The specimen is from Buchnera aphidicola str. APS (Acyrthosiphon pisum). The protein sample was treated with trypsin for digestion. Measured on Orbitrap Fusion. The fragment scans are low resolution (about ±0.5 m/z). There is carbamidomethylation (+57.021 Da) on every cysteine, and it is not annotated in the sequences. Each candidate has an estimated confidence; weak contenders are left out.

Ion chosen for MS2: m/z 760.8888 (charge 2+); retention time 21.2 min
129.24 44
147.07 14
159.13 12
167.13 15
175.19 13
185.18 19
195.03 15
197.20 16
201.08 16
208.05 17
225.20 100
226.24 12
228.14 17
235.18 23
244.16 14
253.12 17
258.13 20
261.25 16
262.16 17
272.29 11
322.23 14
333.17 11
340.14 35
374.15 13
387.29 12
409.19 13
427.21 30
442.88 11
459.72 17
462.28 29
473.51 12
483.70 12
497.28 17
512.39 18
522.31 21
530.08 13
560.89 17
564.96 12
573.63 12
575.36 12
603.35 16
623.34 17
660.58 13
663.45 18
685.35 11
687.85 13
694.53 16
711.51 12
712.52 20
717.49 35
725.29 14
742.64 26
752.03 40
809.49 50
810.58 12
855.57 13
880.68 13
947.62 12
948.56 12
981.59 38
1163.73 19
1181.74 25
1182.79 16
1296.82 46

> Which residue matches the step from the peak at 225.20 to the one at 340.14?
Spacing 114.94 -> aspartate (D), residue mass 115.03.

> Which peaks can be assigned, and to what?
147.07 [y1 +K], 262.16 [y2 +D], 462.28 [y4 +SI], 575.36 [y5 +L], 712.52 [y6 +H], 809.49 [y7 +P], 880.68 [y8 +A], 981.59 [y9 +T], 1181.74 [y11 +SL], 1296.82 [y12 +D], 717.49 [y13++ +H], 225.20 [b2 +SH], 340.14 [b3 +D], 427.21 [b4 +S], 129.24 [y1-H2O], 244.16 [y2-H2O], 1163.73 [y11-H2O], 322.23 [b3-H2O], 409.19 [b4-H2O], 522.31 [b5-H2O], 623.34 [b6-H2O], 197.20 [a2], 512.39 [a5], 752.03 [parent-H2O++], 810.58 [y7 M+1], 1182.79 [y11 M+1]

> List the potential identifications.
SHDSLTAPHLSIDK (prob. 99%)

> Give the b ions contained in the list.
b2, b3 and b4.

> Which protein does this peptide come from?
Large ribosomal subunit protein bL32 (rpmF, P57431), residues 18 to 31.

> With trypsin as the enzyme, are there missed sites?
Missed cleavages: none.

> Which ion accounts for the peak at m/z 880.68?
Ion: y8. m/z: 880.68. Corresponds to the last 8 residues (APHLSIDK), charge 1+.